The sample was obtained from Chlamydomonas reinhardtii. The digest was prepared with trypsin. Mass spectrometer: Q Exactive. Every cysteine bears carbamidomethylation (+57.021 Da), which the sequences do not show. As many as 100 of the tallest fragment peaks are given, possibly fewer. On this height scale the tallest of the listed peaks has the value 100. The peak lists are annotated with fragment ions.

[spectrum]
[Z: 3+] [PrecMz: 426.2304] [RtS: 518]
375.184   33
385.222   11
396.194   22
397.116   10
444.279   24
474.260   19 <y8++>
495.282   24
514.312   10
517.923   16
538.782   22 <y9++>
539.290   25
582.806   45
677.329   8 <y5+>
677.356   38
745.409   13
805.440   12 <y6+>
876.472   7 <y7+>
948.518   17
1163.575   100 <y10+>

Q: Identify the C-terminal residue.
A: Residue: arginine (R).

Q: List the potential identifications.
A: {"ISEAAKDCVKR": 0.99}

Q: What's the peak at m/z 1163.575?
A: At m/z 1163.575: y10+, corresponding to the last 10 residues (SEAAKDCVKR), charge 1+.

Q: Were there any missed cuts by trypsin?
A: 2 left uncut: after K6 and K10.

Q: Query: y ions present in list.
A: y5, y6, y7, y8, y9 and y10.